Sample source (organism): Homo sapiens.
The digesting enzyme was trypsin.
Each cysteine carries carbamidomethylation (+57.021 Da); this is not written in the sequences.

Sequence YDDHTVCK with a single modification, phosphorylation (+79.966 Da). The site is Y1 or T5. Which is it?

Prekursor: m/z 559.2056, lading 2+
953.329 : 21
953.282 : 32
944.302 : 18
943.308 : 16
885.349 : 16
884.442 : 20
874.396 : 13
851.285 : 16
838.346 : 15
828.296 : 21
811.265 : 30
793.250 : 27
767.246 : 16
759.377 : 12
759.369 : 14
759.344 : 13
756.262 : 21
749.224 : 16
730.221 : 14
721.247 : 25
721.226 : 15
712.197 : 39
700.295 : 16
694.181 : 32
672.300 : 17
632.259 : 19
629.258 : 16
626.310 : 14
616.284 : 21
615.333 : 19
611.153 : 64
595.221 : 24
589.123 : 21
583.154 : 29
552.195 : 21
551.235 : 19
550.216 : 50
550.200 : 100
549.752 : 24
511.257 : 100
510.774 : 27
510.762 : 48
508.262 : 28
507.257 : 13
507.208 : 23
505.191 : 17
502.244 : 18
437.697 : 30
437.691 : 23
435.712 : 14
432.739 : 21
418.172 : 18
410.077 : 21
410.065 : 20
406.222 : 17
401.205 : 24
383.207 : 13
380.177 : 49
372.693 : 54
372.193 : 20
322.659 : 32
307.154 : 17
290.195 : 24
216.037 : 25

Assigned site Y1: Y[Phospho]DDHTVCK. The ions y5 2+ at 322.659, y6 2+ at 380.177 and b4 at 611.153 fit Y1 and not T5.

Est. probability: 99%
Annotated peaks: 507.257 is y4, 322.659 is y5 2+ +H, 759.344 is y6 +D, 380.177 is y6 2+, 437.691 is y7 2+ +D, 611.153 is b4, 712.197 is b5 +T, 811.265 is b6 +V, 626.310 is y5-H2O, 694.181 is b5-H2O, 793.250 is b6-H2O, 953.282 is b7-H2O, 583.154 is a4, 550.200 is p-H2O 2+